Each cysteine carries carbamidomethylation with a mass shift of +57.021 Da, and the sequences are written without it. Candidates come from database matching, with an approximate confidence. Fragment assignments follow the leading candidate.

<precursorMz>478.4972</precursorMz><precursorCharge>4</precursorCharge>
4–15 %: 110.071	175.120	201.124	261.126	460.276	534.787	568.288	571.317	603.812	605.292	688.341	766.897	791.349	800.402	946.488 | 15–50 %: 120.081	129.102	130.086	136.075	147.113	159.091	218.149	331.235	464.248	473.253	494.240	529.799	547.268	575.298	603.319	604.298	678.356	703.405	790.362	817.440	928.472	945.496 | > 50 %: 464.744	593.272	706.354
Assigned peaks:
- b4, 593.27
- b5, 706.35
- y8-NH3^2, 464.74
- y1-H2O, 129.10
- y7, 817.44
- y9^2, 529.80
- y5, 575.30
- y1, 147.11
- y2, 218.15
- y8-H2O^2, 464.25
- imm. Y, 136.08
- y10^2, 603.32
- y3, 331.24
- y1-NH3, 130.09
- y8-NH3, 928.47
- imm. W, 159.09
- a5, 678.36
- y8, 945.50
- y6, 703.41
- y8^2, 473.25
- internal-LM[Oxidation], 261.13
- y10-CH4SO^2, 571.32
- y4, 460.28
- b5-H2O, 688.34
- y2-NH3, 201.12
Possible identities: {"KWYDLM[Oxidation]IQNKDELAK": "99%"}
Mods: oxidation on M6; Molecular formula: C86H135N21O26S; Calculated mass: 1909.9608 Da; Mass error: -0.6 ppm; Share of listed intensity explained: 74%; Backbone bonds with an ion: 11 of 14; Protein: Succinate-semialdehyde dehydrogenase, mitochondrial (Aldh5a1, P51650); Measured neutral mass: 1909.960 Da; Residues whose order the peaks leave open: K1-D4

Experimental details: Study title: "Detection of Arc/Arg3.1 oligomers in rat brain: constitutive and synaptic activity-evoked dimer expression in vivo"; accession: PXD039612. Taxonomy: Rattus norvegicus. Cleavage enzyme: trypsin. Instrument used: Orbitrap Exploris 480. Fragmentation used: HCD.